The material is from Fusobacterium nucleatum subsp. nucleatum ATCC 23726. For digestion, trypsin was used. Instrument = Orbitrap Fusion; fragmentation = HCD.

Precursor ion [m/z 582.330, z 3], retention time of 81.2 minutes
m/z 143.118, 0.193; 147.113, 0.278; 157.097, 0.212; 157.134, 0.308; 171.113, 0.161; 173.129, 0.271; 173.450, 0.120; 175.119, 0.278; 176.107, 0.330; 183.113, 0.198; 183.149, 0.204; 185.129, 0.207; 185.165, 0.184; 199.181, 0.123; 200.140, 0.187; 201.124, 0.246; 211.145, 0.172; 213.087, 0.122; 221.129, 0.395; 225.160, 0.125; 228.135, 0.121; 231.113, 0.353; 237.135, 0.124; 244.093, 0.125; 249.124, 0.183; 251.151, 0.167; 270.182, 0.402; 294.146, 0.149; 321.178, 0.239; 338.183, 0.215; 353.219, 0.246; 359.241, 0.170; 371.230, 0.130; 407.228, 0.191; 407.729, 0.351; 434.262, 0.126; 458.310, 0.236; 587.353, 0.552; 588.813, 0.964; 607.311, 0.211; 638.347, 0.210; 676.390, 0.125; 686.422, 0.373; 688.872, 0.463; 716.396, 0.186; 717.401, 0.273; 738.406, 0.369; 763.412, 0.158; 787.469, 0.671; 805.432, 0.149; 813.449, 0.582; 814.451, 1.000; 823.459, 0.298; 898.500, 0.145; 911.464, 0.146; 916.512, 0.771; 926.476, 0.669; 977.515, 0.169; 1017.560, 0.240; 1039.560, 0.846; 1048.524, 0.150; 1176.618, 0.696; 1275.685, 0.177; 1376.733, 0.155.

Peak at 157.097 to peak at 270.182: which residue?
The peaks are 113.085 apart, matching leucine or isoleucine (L/I) with residue mass 113.084.

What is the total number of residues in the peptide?
It has 15 residues.

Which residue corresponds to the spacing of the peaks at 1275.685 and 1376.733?
Observed 101.048, residue mass 101.048, matched to threonine (T).

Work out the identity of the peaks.
147.113	y1
607.311	y5
763.412	y6
926.476	y7
1039.560	y8
1176.618	y9
588.813	y9²⁺
1275.685	y10
638.347	y10²⁺
1376.733	y11
688.872	y11²⁺
738.406	y12²⁺
823.459	y14²⁺
157.097	b2
270.182	b3
814.451	y14-H2O²⁺
338.183	int TVH
371.230	int GLVT

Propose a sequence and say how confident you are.
VGLVTVHLYRPFSEK - firm, 99%
Likely also present: ENIEEIISSK, charge 2, m/z 581.30; its peaks: b2 244.093, y3 321.178, y4 434.262, y6 676.390, y7 805.432